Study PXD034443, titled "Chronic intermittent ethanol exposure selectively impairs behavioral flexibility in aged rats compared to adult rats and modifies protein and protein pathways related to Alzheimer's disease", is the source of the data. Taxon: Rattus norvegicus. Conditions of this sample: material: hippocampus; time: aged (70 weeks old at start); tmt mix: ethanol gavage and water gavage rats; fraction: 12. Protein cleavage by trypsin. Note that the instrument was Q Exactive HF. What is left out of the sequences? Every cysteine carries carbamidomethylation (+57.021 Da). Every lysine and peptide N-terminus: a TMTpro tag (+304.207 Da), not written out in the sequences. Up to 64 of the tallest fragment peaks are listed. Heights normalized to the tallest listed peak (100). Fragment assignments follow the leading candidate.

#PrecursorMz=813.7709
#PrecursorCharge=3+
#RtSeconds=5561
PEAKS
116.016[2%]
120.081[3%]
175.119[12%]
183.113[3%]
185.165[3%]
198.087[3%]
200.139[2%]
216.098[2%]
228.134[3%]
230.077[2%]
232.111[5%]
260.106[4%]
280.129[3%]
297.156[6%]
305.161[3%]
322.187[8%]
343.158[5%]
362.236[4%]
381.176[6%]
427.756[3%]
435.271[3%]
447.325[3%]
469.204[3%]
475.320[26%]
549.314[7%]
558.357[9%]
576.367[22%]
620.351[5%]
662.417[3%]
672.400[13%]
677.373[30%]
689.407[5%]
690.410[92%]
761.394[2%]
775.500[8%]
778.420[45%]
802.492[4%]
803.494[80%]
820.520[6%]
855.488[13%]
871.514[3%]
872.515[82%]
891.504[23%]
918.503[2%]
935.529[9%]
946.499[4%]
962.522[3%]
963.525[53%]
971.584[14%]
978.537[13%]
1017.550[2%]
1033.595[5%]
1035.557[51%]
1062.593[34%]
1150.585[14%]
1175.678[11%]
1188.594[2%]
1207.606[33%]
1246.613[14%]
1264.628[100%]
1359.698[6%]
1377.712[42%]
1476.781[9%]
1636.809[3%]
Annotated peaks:
120.08 immonium F
175.12 y1
198.09 internal TN-18
200.14 internal NL-28
216.10 internal TN
228.13 internal NL
230.08 internal GGD
232.11 internal CV-28
260.11 internal CV
305.16 y2-17
322.19 y2
362.24 b1
435.27 y3
447.33 a2
475.32 b2
549.31 y4
558.36 b3-18
576.37 b3
620.35 y5
662.42 a4
672.40 b4-18
677.37 y6
690.41 b4
761.39 y7-17
775.50 a5
778.42 y7
803.49 b5
891.50 y8
935.53 a6
946.50 b6-17
963.53 b6
978.54 y9
1017.55 y10-18
1035.56 y10
1062.59 b7
1150.59 y11
1175.68 b8
1207.61 y12
1246.61 y13-18
1264.63 y13
1359.70 y14-18
1377.71 y14
1476.78 y15
1636.81 y16
Top candidate: GITNLCVIGGDGSLTGANLFR (50%); alternatively GITNLCVIGGDGSLTGANIFR (50%)
Leucine and isoleucine cannot be told apart here.
Observed mass: 2438.291 Da